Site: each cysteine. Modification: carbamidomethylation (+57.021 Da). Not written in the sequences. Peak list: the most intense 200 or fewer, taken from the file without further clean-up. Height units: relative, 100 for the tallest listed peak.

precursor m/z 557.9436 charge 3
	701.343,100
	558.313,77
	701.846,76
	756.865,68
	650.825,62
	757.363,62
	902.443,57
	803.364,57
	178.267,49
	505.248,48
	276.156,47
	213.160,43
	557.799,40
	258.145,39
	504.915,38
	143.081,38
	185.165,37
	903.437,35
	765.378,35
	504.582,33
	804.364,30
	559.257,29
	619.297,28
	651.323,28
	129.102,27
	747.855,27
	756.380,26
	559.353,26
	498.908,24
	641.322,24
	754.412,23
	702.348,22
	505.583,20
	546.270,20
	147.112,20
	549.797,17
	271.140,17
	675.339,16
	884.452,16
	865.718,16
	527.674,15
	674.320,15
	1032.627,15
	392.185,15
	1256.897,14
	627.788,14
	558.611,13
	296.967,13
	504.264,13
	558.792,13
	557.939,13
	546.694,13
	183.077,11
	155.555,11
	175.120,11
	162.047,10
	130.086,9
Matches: {"AAQTSDSEKIHLDEK": 0.99}
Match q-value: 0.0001; Organism: Mus musculus; Observed mass: 1670.809 Da; Order taken from the database: S5-D6, S7-K9, L12-D13
Peak labels: y1 = 147.112, y2 = 276.156, y4 = 504.264, y5 = 641.322, y6 = 754.412, y9(2+) = 549.797, y11(2+) = 650.825, y12(2+) = 701.343, y13(2+) = 765.378, b2 = 143.081, b3 = 271.140, y1-18 = 129.102, y1-17 = 130.086, y2-18 = 258.145, y13-18(2+) = 756.380, y13-17(2+) = 756.865, y11(2+) M+1 = 651.323, y12(2+) M+1 = 701.846, y12(2+) M+2 = 702.348, y13-17(2+) M+1 = 757.363

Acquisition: The biological source of the sample is Mus musculus. Cleavage enzyme: trypsin. Acquired on Orbitrap Fusion Lumos with HCD.